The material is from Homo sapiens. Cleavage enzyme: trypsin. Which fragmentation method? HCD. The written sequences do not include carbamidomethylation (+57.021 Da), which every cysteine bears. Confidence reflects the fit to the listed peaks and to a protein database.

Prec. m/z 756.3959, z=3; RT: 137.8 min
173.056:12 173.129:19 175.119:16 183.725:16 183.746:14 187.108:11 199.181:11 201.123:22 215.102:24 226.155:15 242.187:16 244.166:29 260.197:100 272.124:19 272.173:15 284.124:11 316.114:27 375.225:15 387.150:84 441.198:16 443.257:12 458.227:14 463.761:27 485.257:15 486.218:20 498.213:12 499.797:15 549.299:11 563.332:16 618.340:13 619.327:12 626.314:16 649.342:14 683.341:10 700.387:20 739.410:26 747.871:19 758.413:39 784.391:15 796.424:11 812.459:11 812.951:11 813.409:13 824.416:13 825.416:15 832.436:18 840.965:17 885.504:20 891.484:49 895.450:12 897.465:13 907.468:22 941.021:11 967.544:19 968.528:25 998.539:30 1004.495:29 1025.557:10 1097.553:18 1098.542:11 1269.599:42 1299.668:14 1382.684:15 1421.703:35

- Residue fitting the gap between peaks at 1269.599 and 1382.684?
  They sit 113.085 apart, and that matches leucine or isoleucine (L/I) (residue mass 113.084).

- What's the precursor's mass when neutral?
  Multiplying (m/z − 1.00728) by 3 gives a neutral mass of 2266.166 Da.

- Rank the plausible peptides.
  GDVDVTGPKVEGDLKGPEVDLK
Probability correct: 99%

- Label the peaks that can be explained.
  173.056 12 b(2)
173.129 19 VT-28 internal
175.119 16 ?
183.725 16 ?
183.746 14 ?
187.108 11 DV-28 internal
199.181 11 ?
201.123 22 VT internal
215.102 24 DV internal
226.155 15 PK internal
242.187 16 y(2)-18
244.166 29 ?
260.197 100 y(2)
272.124 19 b(3)
272.173 15 ?
284.124 11 GPE internal
316.114 27 ?
375.225 15 y(3)
387.150 84 b(4)
441.198 16 PEVD internal
443.257 12 y(8)(2+)
458.227 14 a(5)
463.761 27 ?
485.257 15 ?
486.218 20 b(5)
498.213 12 ?
499.797 15 y(9)(2+)
549.299 11 ?
563.332 16 ?
618.340 13 ?
619.327 12 ?
626.314 16 PKVEGD internal
649.342 14 ?
683.341 10 b(14)-17(2+)
700.387 20 y(6)
739.410 26 y(7)-18
747.871 19 ?
758.413 39 ?
784.391 15 b(16)(2+)
796.424 11 ?
812.459 11 y(15)(2+)
812.951 11 ?
813.409 13 ?
824.416 13 b(17)-17(2+)
825.416 15 ?
832.436 18 y(16)-17(2+)
840.965 17 y(16)(2+)
885.504 20 y(8)
891.484 49 y(17)(2+)
895.450 12 ?
897.465 13 ?
907.468 22 ?
941.021 11 y(18)(2+)
967.544 19 ?
968.528 25 ?
998.539 30 y(19)(2+)
1004.495 29 b(20)(2+)
1025.557 10 ?
1097.553 18 b(11)
1098.542 11 ?
1269.599 42 b(13)
1299.668 14 y(12)
1382.684 15 b(14)
1421.703 35 ?

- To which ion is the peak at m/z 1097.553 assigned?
  The ion b(11) gives the peak at m/z 1097.553; it corresponds to the first 11 residues (GDVDVTGPKVE), charge 1+.